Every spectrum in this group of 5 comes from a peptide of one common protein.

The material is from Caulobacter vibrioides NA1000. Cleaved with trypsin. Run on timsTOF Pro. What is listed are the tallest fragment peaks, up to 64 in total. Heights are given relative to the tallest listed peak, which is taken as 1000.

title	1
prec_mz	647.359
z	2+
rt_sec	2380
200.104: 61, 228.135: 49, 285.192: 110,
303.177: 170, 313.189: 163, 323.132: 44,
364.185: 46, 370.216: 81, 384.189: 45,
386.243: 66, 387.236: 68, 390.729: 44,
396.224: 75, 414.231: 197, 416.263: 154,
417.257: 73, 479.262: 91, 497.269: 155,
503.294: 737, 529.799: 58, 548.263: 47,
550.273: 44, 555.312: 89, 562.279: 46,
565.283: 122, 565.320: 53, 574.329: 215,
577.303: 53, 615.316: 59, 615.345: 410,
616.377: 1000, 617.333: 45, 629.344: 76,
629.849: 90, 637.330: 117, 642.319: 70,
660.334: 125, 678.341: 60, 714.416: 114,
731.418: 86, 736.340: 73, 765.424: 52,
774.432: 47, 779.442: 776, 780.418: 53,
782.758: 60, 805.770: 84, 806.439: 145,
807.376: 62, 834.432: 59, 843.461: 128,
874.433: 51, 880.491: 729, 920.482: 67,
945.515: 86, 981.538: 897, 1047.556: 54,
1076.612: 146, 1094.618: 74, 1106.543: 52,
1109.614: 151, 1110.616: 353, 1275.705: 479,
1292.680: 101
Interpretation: GAALTTYLSLAGR
Match confidence: confident, 99%
Labelled peaks: 303.18 [y3], 416.26 [y4], 503.29 [y5], 616.38 [y6], 779.44 [y7], 880.49 [y8], 981.54 [y9], 1094.62 [y10], 200.10 [b3], 313.19 [b4], 414.23 [b5], 678.34 [b7], 1076.61 [y10-18], 574.33 [y11-18^2], 396.22 [b5-18], 497.27 [b6-18], 660.33 [b7-18], 285.19 [a4], 386.24 [a5], 364.19 [YLS internal]

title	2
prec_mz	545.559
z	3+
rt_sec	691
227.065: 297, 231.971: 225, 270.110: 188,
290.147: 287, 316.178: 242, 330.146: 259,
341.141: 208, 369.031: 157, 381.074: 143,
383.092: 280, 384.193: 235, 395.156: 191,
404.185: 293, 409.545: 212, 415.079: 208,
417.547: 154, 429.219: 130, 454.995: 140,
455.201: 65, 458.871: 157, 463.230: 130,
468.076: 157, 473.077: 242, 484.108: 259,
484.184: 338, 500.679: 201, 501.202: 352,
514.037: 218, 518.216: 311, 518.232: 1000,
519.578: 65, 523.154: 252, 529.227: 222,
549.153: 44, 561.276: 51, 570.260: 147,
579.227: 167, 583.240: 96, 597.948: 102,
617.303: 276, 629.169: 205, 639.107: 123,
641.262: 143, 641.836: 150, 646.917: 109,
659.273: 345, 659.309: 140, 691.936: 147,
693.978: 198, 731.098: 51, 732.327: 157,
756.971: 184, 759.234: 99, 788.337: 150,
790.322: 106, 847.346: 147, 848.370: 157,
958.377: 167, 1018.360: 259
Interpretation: RASGGDDEDDVNGGDR
Match confidence: confident, 99%
Labelled peaks: 290.15 [y2], 404.19 [y4], 518.23 [y5], 617.30 [y6], 732.33 [y7], 847.35 [y8], 429.22 [b5], 659.27 [b7], 330.15 [b7^2], 1018.36 [b10], 501.20 [y5-17], 958.38 [y9-18], 641.26 [b7-18], 500.68 [b10-18^2]

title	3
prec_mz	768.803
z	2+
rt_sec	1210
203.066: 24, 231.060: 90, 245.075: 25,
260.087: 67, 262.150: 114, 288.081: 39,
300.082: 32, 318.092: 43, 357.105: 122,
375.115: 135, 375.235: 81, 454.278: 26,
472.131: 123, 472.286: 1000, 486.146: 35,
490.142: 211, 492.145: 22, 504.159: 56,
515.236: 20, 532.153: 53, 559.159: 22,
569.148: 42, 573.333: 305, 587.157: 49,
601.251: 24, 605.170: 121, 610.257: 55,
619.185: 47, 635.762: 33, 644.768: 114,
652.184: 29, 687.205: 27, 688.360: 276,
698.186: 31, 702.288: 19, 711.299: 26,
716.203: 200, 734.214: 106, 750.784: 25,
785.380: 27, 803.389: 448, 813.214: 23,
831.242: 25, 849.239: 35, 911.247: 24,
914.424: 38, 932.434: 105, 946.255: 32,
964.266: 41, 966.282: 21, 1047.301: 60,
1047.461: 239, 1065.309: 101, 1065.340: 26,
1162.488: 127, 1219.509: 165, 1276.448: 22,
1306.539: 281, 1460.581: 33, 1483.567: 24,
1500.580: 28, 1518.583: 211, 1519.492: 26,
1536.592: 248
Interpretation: DDSGDDEDDTPISR
Match confidence: confident, 99%
Labelled peaks: 262.15 [y2], 375.24 [y3], 472.29 [y4], 573.33 [y5], 688.36 [y6], 803.39 [y7], 932.43 [y8], 1047.46 [y9], 1162.49 [y10], 1219.51 [y11], 610.26 [y11^2], 1306.54 [y12], 231.06 [b2], 318.09 [b3], 375.12 [b4], 490.14 [b5], 605.17 [b6], 734.21 [b7], 849.24 [b8], 964.27 [b9], 1065.31 [b10], 454.28 [y4-18], 785.38 [y7-18], 914.42 [y8-18], 601.25 [y11-18^2], 644.77 [y12-18^2], 702.29 [y13-18^2], 300.08 [b3-18], 357.11 [b4-18], 472.13 [b5-18], 587.16 [b6-18], 716.20 [b7-18], 946.26 [b9-18], 1047.30 [b10-18], 203.07 [a2], 1536.59 [p], 245.08 [DE internal], 260.09 [DSG internal], 288.08 [GDD internal]

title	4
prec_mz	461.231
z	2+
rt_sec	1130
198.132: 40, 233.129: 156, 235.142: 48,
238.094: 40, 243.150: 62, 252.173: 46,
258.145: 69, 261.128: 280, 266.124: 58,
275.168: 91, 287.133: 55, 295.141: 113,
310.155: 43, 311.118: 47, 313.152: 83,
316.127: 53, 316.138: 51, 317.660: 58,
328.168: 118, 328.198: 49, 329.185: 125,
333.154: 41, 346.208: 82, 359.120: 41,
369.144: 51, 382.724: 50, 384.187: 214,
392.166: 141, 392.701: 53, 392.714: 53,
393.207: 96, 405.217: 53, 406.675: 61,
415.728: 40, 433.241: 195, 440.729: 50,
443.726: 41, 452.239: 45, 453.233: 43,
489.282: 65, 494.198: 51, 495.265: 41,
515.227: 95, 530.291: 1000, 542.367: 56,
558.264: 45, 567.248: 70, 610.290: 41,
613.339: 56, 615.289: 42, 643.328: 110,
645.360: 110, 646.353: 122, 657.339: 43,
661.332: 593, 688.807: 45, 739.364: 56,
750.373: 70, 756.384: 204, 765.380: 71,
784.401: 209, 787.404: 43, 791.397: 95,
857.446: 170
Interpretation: M(+15.99)LMPSQAK
Match confidence: confident, 99%
Labelled peaks: 346.21 [y3], 433.24 [y4], 530.29 [y5], 661.33 [y6], 261.13 [b2], 392.17 [b3], 328.20 [y3-18], 329.19 [y3-17], 643.33 [y6-18], 328.17 [b3-64], 233.13 [a2], 287.13 [SQA internal], 295.14 [PSQ-18 internal], 313.15 [PSQ internal], 384.19 [PSQA internal]

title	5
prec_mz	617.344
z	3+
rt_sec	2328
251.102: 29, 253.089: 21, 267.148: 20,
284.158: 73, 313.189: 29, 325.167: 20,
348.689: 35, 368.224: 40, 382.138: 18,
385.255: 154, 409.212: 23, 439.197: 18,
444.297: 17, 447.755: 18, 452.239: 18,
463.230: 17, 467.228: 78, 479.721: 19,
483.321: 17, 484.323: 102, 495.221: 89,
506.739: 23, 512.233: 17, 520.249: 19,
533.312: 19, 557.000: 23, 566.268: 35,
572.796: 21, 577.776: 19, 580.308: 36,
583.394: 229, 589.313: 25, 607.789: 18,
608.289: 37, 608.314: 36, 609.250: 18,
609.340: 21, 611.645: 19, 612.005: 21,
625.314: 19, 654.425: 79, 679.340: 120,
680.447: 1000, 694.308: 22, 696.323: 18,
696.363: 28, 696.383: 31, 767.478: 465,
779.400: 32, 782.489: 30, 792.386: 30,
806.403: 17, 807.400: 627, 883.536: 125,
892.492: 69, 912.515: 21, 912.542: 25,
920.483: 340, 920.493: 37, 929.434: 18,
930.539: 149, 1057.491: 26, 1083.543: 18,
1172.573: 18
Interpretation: IEDHLAQIYSPVVPLR
Match confidence: confident, 99%
Labelled peaks: 385.26 [y3], 484.32 [y4], 583.39 [y5], 680.45 [y6], 767.48 [y7], 930.54 [y8], 495.22 [b4], 679.34 [b6], 807.40 [b7], 920.48 [b8], 1083.54 [b9], 368.22 [y3-17], 912.54 [y8-18], 452.24 [b8-17^2], 625.31 [b11-18^2], 467.23 [a4], 779.40 [a7], 892.49 [a8], 251.10 [YS internal], 284.16 [SPV internal], 313.19 [LAQ internal], 382.14 [EDH internal]

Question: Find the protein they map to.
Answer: Ribonuclease E (rne, A0A0H3CAR6).

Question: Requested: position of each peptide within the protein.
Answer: DDSGDDEDDTPISR (92-105), RASGGDDEDDVNGGDR (106-121), GAALTTYLSLAGR (170-182), MLMPSQAK (304-311), IEDHLAQIYSPVVPLR (328-343).

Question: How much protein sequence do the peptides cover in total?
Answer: 67 of 898 residues covered (7%).